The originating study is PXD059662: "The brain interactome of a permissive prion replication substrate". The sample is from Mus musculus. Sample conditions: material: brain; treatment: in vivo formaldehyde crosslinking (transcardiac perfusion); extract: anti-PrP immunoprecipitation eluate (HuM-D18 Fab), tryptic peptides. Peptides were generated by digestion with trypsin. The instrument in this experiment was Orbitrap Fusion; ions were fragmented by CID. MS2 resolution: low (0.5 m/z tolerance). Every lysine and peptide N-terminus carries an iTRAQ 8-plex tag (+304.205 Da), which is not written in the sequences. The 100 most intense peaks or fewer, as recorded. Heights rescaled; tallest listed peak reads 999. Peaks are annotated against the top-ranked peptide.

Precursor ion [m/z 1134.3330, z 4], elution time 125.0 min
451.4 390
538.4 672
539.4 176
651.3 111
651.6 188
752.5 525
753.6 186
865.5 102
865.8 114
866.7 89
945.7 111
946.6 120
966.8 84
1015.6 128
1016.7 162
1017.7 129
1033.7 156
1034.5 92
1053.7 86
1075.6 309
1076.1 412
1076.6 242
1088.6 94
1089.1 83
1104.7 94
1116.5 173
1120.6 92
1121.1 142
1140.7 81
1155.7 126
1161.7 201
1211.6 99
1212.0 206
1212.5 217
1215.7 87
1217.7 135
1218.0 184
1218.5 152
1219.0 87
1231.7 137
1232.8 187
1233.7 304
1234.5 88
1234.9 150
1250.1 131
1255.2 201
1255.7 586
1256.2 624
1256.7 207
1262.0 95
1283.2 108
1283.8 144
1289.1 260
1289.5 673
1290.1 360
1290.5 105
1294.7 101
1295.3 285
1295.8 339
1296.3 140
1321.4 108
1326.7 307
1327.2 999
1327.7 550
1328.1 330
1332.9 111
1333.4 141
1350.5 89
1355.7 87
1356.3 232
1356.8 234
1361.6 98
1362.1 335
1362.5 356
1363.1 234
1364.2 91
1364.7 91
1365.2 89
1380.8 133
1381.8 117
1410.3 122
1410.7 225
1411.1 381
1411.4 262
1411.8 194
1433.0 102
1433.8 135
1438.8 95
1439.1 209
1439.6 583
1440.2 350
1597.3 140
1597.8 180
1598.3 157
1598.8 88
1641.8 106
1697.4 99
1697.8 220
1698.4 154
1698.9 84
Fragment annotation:
451.4,y1 +K
538.4,y2 +S
651.6,y3 +L
752.5,y4 +T
865.8,y5 +L
966.8,y6 +T
1053.7,y7 +S
1140.7,y8 +S
946.6,b6
1033.7,b7 +S
1104.7,b18^2+
1597.3,b24^2+
1697.4,b26^2+ +SL
1015.6,b7-H2O
539.4,y2 iso1
753.6,y4 iso1
1034.5,b7 iso1
Sequence: VDN[Deamidated]ALQSGNSQESVTEQDSKDSTYSLSSTLTLSK at M+1
Match confidence: 55%
Lower-ranked matches: VDNALQSGNSQESVTEQ[Deamidated]DSKDSTYSLSSTLTLSK at M+1 (15%)